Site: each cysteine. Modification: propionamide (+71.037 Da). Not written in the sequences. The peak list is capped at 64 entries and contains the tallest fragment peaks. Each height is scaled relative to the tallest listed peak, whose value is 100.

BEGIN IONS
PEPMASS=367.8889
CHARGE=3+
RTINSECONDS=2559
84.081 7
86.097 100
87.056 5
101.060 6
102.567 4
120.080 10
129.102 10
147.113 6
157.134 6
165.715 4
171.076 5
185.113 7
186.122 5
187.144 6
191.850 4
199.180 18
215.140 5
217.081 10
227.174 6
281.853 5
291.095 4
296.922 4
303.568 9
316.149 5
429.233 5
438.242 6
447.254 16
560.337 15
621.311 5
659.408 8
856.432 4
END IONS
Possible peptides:
1) LLTDVIGKDK [99%]
Chemical formula: C49H88N12O16
Error: +0.7 ppm
From protein: 2-amino-3-carboxymuconate-6-semialdehyde decarboxylase (ACMSD, Q0II68)
Protein positions: 276-285
Order taken from the database: T3-D4, G7-D9
Peak assignments:
147.11  y1
447.25  y4
560.34  y5
659.41  y6
438.24  y8++
227.17  b2
129.10  y1-H2O
429.23  y8-H2O++
199.18  a2
186.12  internal-GK
187.14  internal-LT-CO
215.14  internal-LT
217.08  internal-TD
316.15  internal-TDV
84.08  Imm-K-NH3
86.10  Imm-L/I

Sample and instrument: Sample origin: Bos taurus. Conditions of this sample: strain: German Holstein; material: kidney cortex and medulla; medium: total mixed ration, 15% crude protein. The enzyme used for digestion was trypsin. MS used: Q Exactive HF.